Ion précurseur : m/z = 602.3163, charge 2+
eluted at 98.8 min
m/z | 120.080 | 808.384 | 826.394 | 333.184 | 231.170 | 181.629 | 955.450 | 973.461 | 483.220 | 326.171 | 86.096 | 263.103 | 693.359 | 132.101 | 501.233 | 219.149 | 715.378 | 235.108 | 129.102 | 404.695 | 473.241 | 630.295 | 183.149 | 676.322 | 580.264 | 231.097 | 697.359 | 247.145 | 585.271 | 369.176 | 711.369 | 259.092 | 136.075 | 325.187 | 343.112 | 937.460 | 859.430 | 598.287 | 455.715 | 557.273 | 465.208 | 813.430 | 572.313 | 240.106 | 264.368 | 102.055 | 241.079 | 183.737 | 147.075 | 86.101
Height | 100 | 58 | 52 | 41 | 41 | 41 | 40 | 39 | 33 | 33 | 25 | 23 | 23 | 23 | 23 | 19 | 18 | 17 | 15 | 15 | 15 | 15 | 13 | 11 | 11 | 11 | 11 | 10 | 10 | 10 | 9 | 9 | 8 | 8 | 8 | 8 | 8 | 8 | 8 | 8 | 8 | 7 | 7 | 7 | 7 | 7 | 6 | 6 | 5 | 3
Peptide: EEKNPIDFVL - 0.99
Molecular formula: C55H86N12O18
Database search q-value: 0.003
Order taken from the database: K3-N4
Peak identities:
Imm-L/I: 86.10
a(1): 102.06
Imm-F: 120.08
y(1): 132.10
int. FV-28: 219.15
a(2): 231.10
y(2): 231.17
int. DF-28: 235.11
b(2)-18: 241.08
int. FV: 247.15
b(2): 259.09
int. DF: 263.10
int. NPI: 325.19
int. PID: 326.17
b(3)-18: 369.18
b(7)-18(2+): 404.70
int. PIDF: 473.24
b(4)-18: 483.22
b(4): 501.23
b(5)-18: 580.26
b(5): 598.29
b(6)-18: 693.36
b(6): 711.37
b(7)-18: 808.38
b(7): 826.39
b(8)-18: 955.45
b(8): 973.46

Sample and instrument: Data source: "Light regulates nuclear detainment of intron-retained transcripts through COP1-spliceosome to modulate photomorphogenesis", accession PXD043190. The sample material stems from Arabidopsis thaliana. Recorded for this sample: genotype: DCS1 overexpression (YFP tag); treatment: immunoprecipitation bait DCS1 (YFP tag). Digestion was done with trypsin. The peptide ions were fragmented by HCD; the mass spectrometer was Orbitrap Fusion.